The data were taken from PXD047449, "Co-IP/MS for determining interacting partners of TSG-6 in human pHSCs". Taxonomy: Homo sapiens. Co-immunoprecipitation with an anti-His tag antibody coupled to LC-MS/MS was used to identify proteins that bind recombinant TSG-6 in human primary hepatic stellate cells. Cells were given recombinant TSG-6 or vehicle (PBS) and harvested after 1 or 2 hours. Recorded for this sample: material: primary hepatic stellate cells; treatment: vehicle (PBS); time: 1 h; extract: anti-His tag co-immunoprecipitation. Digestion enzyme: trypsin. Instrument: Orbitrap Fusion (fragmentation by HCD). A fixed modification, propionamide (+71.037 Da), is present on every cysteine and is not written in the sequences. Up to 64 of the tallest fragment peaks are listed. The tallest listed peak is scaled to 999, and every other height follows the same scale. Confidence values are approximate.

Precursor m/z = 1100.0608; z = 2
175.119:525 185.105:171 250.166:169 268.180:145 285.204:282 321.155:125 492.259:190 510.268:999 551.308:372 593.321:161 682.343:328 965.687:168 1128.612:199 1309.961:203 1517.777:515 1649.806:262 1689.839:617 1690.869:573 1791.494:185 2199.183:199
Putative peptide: KRHEMPPHIYAITDTAYR
Match confidence: fairly confident
PTMs: none
Monoisotopic mass: 2198.1055 Da
Bonds covered: 5 of 17
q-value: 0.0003
Organism: Homo sapiens
Measured neutral mass: 2198.107 Da
Residues the ladder does not order: K1-R2, H3-E4, P6-D14, T15-Y17
Fragment assignments:
y4: 510.268
y1: 175.119
y13: 1517.777
b4: 551.308
b5: 682.343
b2: 285.204
y4-H2O: 492.259
b2-NH3: 268.180
y2-NH3: 321.155